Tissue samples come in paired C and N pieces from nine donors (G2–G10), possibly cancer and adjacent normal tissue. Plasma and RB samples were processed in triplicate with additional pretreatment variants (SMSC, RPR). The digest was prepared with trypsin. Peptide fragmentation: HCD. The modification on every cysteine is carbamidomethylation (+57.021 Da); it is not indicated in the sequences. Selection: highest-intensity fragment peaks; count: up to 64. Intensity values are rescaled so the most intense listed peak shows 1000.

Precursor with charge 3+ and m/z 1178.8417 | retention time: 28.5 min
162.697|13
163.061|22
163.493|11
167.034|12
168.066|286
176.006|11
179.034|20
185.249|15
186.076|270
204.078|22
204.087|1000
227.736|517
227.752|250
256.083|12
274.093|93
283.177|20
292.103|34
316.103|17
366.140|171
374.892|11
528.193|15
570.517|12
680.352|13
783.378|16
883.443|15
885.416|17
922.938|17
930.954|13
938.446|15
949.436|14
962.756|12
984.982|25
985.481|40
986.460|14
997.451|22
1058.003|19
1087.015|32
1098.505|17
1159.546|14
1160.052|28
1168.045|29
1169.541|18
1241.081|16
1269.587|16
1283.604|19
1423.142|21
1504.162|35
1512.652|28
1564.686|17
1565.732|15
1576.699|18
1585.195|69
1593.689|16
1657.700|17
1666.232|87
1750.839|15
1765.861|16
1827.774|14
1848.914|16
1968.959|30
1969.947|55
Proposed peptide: ISPGKNATGMEVGWYR with an N-glycan of about 1769 Da, composition not settled
Certainty: high
Measured neutral mass: 3533.503 Da
Peaks accounted for: 168.066 -> HexNAc-2H2O oxonium, 186.076 -> HexNAc-H2O oxonium, 204.087 -> HexNAc oxonium, 283.177 -> int PGK, 366.140 -> HexHexNAc oxonium, 528.193 -> Hex2HexNAc oxonium, 680.352 -> y5, 783.378 -> y14^2+, 883.443 -> Y0^2+, 984.982 -> Y1^2+, 985.481 -> Y1^2+ isotope, 997.451 -> y8, 1058.003 -> Y1+Fuc^2+, 1098.505 -> y9, 1159.546 -> Y2+Fuc^2+, 1160.052 -> Y2+Fuc^2+ isotope, 1169.541 -> y10, 1283.604 -> y11, 1565.732 -> y14, 1765.861 -> Y0, 1968.959 -> Y1, 1969.947 -> Y1 isotope